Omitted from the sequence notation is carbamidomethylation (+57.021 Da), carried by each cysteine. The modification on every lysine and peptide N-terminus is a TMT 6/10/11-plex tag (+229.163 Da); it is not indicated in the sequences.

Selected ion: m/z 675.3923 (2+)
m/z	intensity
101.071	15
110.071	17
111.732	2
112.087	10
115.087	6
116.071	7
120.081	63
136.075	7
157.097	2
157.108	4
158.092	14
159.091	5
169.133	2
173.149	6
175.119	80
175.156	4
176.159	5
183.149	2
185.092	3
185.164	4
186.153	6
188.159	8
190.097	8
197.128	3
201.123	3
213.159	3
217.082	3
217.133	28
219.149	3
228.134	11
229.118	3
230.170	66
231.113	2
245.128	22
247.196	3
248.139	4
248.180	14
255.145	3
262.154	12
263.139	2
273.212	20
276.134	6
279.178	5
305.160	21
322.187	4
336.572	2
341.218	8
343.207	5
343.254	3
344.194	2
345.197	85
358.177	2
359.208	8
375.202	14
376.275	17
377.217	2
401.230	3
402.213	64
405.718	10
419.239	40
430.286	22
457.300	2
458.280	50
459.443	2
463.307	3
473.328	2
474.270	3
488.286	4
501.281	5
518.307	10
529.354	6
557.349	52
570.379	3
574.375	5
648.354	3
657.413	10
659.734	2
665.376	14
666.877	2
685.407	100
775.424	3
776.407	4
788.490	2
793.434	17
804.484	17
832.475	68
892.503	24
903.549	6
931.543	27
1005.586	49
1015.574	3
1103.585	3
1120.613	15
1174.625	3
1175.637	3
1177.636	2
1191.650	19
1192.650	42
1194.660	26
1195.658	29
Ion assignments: {"b4+": 685.41, "b1+": 345.20, "y1+": 175.12, "b5+": 832.48, "intact tag": 230.17, "y3-NH3+": 402.21, "imm F": 120.08, "b3+": 557.35, "b2+": 458.28, "y8+": 1005.59, "y3+": 419.24, "int PF-CO": 217.13, "b6+": 931.54, "y7+": 892.50, "int PF": 245.13, "a2+": 430.29, "y2-NH3+": 305.16, "a5+": 804.48, "y6+": 793.43, "imm Q": 101.07, "int VQF": 375.20, "y1-NH3+": 158.09, "y5+": 665.38, "int VQ": 228.13, "a4+": 657.41, "imm R-NH3": 112.09, "y4+": 518.31, "int IVQ": 341.22, "a3+": 529.35, "int QF": 276.13, "a6+": 903.55, "y4-NH3+": 501.28, "y6-NH3+": 776.41, "int IVQF": 488.29, "y1-H2O+": 157.11, "int IV-CO": 185.16, "int QF-CO": 248.14, "y2+": 322.19, "y5-NH3+": 648.35, "int VP": 197.13, "int VQFV": 474.27, "int IV": 213.16, "y3-H2O+": 401.23, "int FVP": 344.19, "prec-NH3++": 666.88, "int VP-CO": 169.13}
ID: DIVQFVPFR (prob. 0.99)
Mods: only the fixed ones; Molecular formula: C62[13C]4H101N14[15N]O15; Calculated monoisotopic mass: 1348.7706 Da; Mass error: -0.4 ppm; Share of listed intensity explained: 74%; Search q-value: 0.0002; Observed mass: 1348.770 Da; Order not fixed by the main ion series: none

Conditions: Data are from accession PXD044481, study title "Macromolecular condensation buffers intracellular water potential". Sample organism: Mus musculus. Sample conditions: material: primary lung fibroblasts; tmt channels: control, hypoosmotic, hyperosmotic, low temperature, high temperature (duplicates) mixed in one run. Protein digestion was performed with trypsin. Fragmentation: HCD; instrument: Q Exactive.